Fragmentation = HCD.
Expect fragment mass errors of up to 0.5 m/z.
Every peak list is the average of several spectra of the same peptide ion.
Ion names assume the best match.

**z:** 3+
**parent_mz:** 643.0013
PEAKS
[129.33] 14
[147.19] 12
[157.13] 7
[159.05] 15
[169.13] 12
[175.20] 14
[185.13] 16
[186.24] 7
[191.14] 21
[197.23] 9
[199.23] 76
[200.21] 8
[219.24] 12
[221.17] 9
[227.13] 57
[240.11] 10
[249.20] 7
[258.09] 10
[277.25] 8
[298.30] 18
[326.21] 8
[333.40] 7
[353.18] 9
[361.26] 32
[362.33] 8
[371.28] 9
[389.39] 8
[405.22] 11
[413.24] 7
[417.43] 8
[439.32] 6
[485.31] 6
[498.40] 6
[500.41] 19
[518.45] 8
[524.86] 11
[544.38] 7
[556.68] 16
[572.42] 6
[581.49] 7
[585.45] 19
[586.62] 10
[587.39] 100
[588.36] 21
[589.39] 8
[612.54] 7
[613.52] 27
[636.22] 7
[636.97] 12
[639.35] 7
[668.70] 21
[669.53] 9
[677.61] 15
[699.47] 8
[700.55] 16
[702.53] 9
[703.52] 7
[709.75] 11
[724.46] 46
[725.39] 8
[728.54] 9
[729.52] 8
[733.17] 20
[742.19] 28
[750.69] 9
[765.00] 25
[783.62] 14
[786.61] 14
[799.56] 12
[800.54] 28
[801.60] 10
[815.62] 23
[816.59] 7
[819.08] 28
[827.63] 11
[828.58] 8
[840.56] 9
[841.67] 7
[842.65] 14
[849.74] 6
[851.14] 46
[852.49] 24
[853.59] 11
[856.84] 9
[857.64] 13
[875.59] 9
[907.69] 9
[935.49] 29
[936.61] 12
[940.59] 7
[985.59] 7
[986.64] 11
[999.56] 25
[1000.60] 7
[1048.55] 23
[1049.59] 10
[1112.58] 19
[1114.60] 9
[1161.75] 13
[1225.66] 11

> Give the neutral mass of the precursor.
(m/z − 1.00728) × 3 = 1925.982 Da.

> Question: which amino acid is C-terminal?
Arginine [R].

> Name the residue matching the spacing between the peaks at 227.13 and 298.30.
The step is 71.17; alanine (A) has residue mass 71.04 and matches it.

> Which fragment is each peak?
175.20 [y1 +R] | 361.26 [y2 +W] | 587.39 [y4 +PE] | 724.46 [y5 +H] | 852.49 [y6 +Q] | 999.56 [y7 +M(ox)] | 500.41 [y7(2+)] | 1112.58 [y8 +L] | 1225.66 [y9 +L] | 613.52 [y9(2+)] | 677.61 [y10(2+) +Q] | 742.19 [y11(2+) +E] | 851.14 [y13(2+) +AF] | 907.69 [y14(2+) +L] | 227.13 [b2 +LL] | 298.30 [b3 +A] | 702.53 [b6 +FEQ] | 157.13 [y1-18] | 199.23 [a2] | 815.62 [y12(2+) or b7] | 159.05 [immonium W] | 362.33 [y2+i] | 588.36 [y4+i] | 725.39 [y5+i] | 853.59 [y6+i] | 1000.60 [y7+i]

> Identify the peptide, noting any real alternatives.
LLAFEQLLM(ox)QHPEWR (confident)

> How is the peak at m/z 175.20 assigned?
Peak at m/z 175.20, assigned y1: the last residue (R), charge 1+.

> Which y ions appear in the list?
y1, y2, y4, y5, y6, y7, y8, y9, y10, y11, y13 and y14.

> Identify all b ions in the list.
b2, b3 and b6.